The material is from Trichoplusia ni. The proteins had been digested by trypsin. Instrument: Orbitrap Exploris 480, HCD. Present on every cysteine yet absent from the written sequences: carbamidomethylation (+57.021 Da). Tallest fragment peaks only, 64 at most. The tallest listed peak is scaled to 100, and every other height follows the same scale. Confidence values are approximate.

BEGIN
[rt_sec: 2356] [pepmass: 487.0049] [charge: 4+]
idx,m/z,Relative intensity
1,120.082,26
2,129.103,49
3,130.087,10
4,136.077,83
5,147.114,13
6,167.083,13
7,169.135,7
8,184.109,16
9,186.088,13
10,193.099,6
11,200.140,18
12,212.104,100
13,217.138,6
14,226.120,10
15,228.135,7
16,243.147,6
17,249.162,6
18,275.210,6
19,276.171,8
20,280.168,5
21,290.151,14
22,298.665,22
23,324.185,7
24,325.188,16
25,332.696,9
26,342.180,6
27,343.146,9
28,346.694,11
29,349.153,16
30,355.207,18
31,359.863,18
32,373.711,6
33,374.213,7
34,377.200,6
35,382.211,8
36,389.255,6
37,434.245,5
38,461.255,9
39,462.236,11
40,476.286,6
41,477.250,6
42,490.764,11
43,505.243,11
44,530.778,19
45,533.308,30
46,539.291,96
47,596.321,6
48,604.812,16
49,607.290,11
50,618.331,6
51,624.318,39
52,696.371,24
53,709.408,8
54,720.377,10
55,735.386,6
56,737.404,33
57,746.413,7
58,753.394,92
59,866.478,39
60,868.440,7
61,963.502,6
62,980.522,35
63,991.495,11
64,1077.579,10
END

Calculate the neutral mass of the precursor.
A neutral mass of 1943.990 Da follows from (m/z − 1.00728) × 4.

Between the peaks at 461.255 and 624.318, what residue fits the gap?
The separation is 163.063, consistent with tyrosine (Y) at residue mass 163.063.

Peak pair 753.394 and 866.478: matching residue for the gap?
Between the peaks lies a gap of 113.084, matching leucine or isoleucine (L/I), for which the residue mass is 113.084.

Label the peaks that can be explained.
[(147.114, "y1+"), (275.210, "y2+"), (389.255, "y3+"), (476.286, "y4+"), (533.308, "y5+"), (696.371, "y6+"), (753.394, "y7+"), (377.200, "y7++"), (866.478, "y8+"), (980.522, "y9+"), (490.764, "y9++"), (1077.579, "y10+"), (539.291, "y10++"), (359.863, "y10+++"), (604.812, "y11++"), (276.171, "b2+"), (461.255, "b4+"), (624.318, "b5+"), (737.404, "b6+"), (868.440, "b7+"), (129.103, "y1-H2O+"), (130.087, "y1-NH3+"), (735.386, "y7-H2O+"), (963.502, "y9-NH3+"), (530.778, "y10-NH3++"), (607.290, "b5-NH3+"), (720.377, "b6-NH3+"), (596.321, "a5+"), (709.408, "a6+"), (184.109, "internal-PN-CO"), (186.088, "internal-GQ"), (200.140, "internal-NI-CO"), (212.104, "internal-PN"), (228.135, "internal-NI"), (243.147, "internal-NK"), (325.188, "internal-PNI"), (343.146, "internal-MPN"), (349.153, "internal-GQY"), (382.211, "internal-PNIG"), (462.236, "internal-GQYL"), (477.250, "internal-KGQY"), (120.082, "F immonium"), (136.077, "Y immonium")]

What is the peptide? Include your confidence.
FKGQYLMPNIGYGSNKK
Estimated probability: 99%

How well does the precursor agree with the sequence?
From the calculated m/z, 487.0055, an error of -1.2 ppm follows.

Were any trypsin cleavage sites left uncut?
n = 2; after K2 and K16.

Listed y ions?
y1, y2, y3, y4, y5, y6, y7, y8, y9, y10 and y11.